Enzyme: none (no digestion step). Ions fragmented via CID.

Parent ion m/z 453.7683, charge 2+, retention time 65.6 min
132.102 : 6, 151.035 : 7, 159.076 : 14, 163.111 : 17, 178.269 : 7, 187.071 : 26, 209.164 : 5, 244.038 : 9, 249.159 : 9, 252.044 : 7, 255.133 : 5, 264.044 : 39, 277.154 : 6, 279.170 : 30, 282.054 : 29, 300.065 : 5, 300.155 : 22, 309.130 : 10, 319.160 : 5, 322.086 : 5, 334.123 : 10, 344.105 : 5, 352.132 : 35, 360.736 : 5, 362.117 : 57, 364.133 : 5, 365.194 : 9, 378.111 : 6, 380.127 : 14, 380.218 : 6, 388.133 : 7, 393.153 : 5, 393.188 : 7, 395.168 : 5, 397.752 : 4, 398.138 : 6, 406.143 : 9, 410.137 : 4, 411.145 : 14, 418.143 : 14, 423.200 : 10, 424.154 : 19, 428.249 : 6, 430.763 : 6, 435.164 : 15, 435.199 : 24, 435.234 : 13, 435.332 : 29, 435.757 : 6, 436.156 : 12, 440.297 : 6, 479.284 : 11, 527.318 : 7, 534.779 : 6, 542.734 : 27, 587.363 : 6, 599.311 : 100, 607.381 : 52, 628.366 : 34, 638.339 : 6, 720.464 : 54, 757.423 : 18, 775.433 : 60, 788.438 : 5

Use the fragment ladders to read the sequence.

Neutral precursor mass: 905.522 Da, from m/z 453.7683 at charge 2+.

y series, read from the C-terminus, beginning at water plus a proton (19.018):
y1 132.102: +113.084 = L/I
y2 279.170: +147.068 = F
y3 380.218: +101.048 = T
y4 479.284: +99.066 = V
y5 607.381: +128.097 = K
y6 720.464: +113.083 = L/I
How far from the last y ion to MH+? 186.07 = a mass that would fit W, or A + D, or E + G

b series from the N-terminal end, starting value H+ (1.007):
b? 187.071: +186.064 = a mass that would fit W, or A + D, or E + G
b? 300.155: +113.084 = L/I
b? 428.249: +128.094 = K
b? 527.318: +99.069 = V
b? 628.366: +101.048 = T
b? 775.433: +147.067 = F
Delta (MH+ - H2O - last b): 113.09 = L/I

That gives {186.064}LKVTFL; these steps do not settle the rest. Each L may be isoleucine.

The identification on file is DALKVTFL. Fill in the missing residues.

186.064 = DA (calculated 186.064)
The peptide's calculated mass is 905.522 Da.

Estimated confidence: 99%
Peak labels:
ion	m/z
y1	132.10
a2	159.08
b2	187.07
y2	279.17
b3	300.16
y6(2+)	360.74
y3	380.22
b4	428.25
y4	479.28
b5	527.32
y5	607.38
b6	628.37
y6	720.46
b7-H2O	757.42
b7	775.43